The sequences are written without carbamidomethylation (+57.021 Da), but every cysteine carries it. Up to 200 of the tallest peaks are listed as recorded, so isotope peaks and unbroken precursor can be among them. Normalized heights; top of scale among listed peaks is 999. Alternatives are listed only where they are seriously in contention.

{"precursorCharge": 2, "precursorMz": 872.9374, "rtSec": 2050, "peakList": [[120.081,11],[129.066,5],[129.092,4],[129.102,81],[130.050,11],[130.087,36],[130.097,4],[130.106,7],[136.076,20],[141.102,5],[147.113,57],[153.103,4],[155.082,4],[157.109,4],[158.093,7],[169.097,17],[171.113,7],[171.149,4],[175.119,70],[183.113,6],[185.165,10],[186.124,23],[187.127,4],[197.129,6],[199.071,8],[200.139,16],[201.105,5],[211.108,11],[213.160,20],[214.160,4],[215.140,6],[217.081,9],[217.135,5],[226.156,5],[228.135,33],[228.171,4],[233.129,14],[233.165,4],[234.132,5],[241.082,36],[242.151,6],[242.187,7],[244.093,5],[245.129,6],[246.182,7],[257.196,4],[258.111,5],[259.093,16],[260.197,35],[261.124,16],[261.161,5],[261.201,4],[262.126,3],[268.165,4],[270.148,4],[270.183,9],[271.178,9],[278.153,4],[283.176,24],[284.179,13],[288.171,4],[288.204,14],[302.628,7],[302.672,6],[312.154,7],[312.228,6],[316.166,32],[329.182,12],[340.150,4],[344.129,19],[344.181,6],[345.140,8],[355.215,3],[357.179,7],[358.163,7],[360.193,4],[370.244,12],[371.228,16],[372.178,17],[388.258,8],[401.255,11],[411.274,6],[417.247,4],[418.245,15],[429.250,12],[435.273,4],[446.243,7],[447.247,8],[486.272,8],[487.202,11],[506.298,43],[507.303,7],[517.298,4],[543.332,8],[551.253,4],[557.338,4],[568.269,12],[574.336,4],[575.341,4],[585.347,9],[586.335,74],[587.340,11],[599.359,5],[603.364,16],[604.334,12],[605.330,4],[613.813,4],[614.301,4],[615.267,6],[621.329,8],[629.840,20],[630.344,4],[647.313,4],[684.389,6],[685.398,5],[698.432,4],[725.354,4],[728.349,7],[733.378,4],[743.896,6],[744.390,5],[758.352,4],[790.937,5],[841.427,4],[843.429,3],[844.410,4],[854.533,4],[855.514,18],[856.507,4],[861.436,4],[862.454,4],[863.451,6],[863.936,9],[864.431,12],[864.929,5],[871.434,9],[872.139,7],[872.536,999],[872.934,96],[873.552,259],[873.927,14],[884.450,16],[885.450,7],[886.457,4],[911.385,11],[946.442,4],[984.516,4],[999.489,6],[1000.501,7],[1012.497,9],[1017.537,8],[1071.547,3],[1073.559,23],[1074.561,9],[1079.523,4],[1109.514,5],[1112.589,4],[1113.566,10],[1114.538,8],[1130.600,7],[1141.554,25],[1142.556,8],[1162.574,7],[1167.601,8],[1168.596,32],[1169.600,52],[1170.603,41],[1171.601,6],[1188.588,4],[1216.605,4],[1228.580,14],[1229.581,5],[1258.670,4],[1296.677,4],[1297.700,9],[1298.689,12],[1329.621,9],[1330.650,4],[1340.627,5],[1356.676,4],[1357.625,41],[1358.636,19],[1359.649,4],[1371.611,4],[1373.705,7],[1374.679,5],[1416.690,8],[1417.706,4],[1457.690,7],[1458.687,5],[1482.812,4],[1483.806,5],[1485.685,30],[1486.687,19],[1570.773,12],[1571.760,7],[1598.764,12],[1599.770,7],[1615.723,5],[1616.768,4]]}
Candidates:
1. (+42.01)-SELDQLRQESEQLK | 0.99
Monoisotopic mass: 1743.8639 Da
Backbone bonds with an ion: 13 of 13
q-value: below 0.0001
Precursor neutral mass: 1743.860 Da
Assigned peaks: 129.10 = y1-H2O, 147.11 = y1, 1357.63 = b11, 130.09 = y1-NH3, 241.08 = b2-H2O, 260.20 = y2, 1485.69 = b12, 1141.55 = b9, 629.84 = y10^2+, 1486.69 = b12 isotope, 1358.64 = b11 isotope, 372.18 = b3, 259.09 = b2, 371.23 = y3-NH3, 884.45 = b7, 1228.58 = b10, 864.43 = prec-NH3^2+, 1570.77 = a13, 604.33 = y5, 1598.76 = b13, 370.24 = y3-H2O, 130.05 = b1, 487.20 = b4, 863.94 = prec-H2O^2+, 1012.50 = b8, 388.26 = y3, 345.14 = internal QES, 1142.56 = b9 isotope, 1017.54 = y8, 621.33 = y10-NH3^2+, 885.45 = b7 isotope, 1000.50 = y8-NH3, 1599.77 = b13 isotope, 728.35 = b6, 242.19 = y2-H2O, 1130.60 = y9, 1373.71 = y11, 358.16 = internal ELD, 1457.69 = a12, 357.18 = internal LDQ, 743.90 = y12^2+, 615.27 = b5, 344.18 = a3, 1229.58 = b10 isotope, 864.93 = prec-NH3^2+ isotope, 1458.69 = a12 isotope, 984.52 = a8, 1356.68 = y11-NH3, 340.15 = internal ELD-H2O, 517.30 = y4, 630.34 = y10^2+ isotope, 733.38 = y6, 1359.65 = b11 2nd isotope, 844.41 = y7-NH3, 861.44 = y7, 886.46 = b7 2nd isotope, 1112.59 = y9-H2O, 261.20 = y2 isotope, 1258.67 = y10, 843.43 = y7-H2O

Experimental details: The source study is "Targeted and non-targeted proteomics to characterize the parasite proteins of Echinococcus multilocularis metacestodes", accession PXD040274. The sample under study is from Echinococcus multilocularis. The sample: material: metacestode vesicle tissue; method: nanoLC C18, Q Exactive, data-dependent label-free. The protein sample was treated with trypsin for digestion. Which fragmentation method? HCD.